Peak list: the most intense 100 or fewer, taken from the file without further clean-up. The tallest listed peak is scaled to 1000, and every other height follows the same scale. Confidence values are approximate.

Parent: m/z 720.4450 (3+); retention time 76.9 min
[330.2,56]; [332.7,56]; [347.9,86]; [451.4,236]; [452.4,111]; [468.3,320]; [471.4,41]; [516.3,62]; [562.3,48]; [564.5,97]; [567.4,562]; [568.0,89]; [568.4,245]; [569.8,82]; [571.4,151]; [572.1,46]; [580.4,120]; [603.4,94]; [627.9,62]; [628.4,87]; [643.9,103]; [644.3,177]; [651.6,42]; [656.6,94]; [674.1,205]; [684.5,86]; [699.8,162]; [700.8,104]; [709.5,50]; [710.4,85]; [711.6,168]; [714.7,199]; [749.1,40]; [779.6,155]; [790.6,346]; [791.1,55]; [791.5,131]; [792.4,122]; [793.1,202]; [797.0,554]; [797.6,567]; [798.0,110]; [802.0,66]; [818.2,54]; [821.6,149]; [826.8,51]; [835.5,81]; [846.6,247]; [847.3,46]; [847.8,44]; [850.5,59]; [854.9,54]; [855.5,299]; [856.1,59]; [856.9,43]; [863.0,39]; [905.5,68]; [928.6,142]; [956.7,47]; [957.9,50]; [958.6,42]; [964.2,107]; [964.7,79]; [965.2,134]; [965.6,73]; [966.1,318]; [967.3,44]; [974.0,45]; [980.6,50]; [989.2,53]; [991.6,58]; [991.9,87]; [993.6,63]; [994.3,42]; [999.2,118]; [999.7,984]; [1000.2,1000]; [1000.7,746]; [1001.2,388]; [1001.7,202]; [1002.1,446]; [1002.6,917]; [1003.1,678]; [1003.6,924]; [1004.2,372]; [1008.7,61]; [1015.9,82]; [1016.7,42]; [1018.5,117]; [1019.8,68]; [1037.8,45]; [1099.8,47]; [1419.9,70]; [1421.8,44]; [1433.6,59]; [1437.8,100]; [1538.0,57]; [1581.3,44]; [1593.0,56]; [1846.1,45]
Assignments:
* 451.4 = y1 +K[TMTpro]
* 580.4 = y2 +E
* 709.5 = y3 +E
* 571.4 = y4²⁺ +K[TMTpro]
* 628.4 = y5²⁺ +L
* 684.5 = y6²⁺ +L
* 1593.0 = y8 +PQ
* 797.0 = y8²⁺
* 468.3 = b1 +[TMTpro]-Y
* 567.4 = b2 +V
* 905.5 = b5 +PQL
* 1018.5 = b6 +L
* 790.6 = b8²⁺ +K[TMTpro]E
* 855.5 = b9²⁺ +E
* 714.7 = precursor-H2O³⁺
Peptide: [TMTpro]-YVPQLLK[TMTpro]EEK[TMTpro] (0.99)
Formula: C82[13C]21H170N16[15N]6O26
Calculated mass: 2158.3183 Da
Precursor error: -2.4 ppm
Bonds covered: 8 of 9

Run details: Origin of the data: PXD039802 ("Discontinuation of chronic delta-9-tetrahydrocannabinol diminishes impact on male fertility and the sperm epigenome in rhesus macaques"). The sample comes from Macaca mulatta. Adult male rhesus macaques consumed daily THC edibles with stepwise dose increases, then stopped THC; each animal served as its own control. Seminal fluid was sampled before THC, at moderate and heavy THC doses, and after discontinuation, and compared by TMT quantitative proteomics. Recorded for this sample: run type: fraction series; material: seminal fluid; mixed conditions: pre-THC, moderate THC, heavy THC and post-discontinuation samples plus pooled reference. Digestion of the proteins employed trypsin. Mass spectrometer used: Orbitrap Fusion. MS2 resolution: low (0.5 m/z tolerance).